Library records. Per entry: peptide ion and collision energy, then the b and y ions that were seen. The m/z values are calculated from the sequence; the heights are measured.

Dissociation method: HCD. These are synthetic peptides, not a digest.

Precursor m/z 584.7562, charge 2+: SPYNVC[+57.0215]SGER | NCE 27
(175.119,68) [y1]
(185.092,327) [b2]
(304.162,21) [y2]
(348.155,194) [b3]
(354.161,20) [y6++]
(361.183,82) [y3]
(411.182,10) [y7++]
(448.215,228) [y4]
(462.198,220) [b4]
(492.714,164) [y8++]
(541.240,860) [y9++]
(561.267,199) [b5]
(608.246,999) [y5]
(707.314,540) [y6]
(721.297,28) [b6]
(808.329,10) [b7]
(821.357,865) [y7]
(865.351,6) [b8]
(984.420,630) [y8]
(994.393,21) [b9]
(1081.473,17) [y9]

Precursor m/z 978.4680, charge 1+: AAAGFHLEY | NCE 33
(143.081,14) [b2]
(182.081,9) [y1]
(214.119,15) [b3]
(271.140,88) [b4]
(418.208,123) [b5]
(424.208,14) [y3]
(555.267,999) [b6]
(561.267,345) [y4]
(668.352,556) [b7]
(708.335,42) [y5]
(765.357,68) [y6]
(797.394,341) [b8]
(836.394,57) [y7]
(907.431,21) [y8]

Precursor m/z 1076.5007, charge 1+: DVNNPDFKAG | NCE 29
(215.103,82) [b2]
(275.171,205) [y3]
(329.146,182) [b3]
(422.240,344) [y4]
(443.188,449) [b4]
(537.267,18) [y5]
(540.241,100) [b5]
(634.320,999) [y6]
(655.268,212) [b6]
(748.362,146) [y7]
(802.337,355) [b7]
(862.405,156) [y8]
(930.432,70) [b8]
(961.474,95) [y9]
(1001.469,603) [b9]

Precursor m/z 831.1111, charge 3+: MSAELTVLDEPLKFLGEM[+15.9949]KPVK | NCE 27
(147.113,46) [y1]
(219.080,248) [b2]
(290.117,152) [b3]
(343.234,212) [y3]
(419.159,345) [b4]
(471.329,26) [y4]
(532.244,113) [b5]
(596.842,41) [y10++]
(618.364,56) [y5]
(633.291,54) [b6]
(701.910,154) [y12++]
(732.360,35) [b7]
(747.407,31) [y6]
(766.431,185) [y13++]
(804.428,211) [y7]
(823.945,286) [y14++]
(880.487,550) [y15++]
(917.512,94) [y8]
(930.021,520) [y16++]
(980.545,999) [y17++]
(1037.087,610) [y18++]
(1064.581,112) [y9]
(1089.513,18) [b10]
(1101.608,286) [y19++]
(1137.127,394) [y20++]
(1173.110,19) [b21++]
(1180.643,273) [y21++]
(1192.676,30) [y10]
(1402.813,56) [y12]
(1759.966,28) [y15]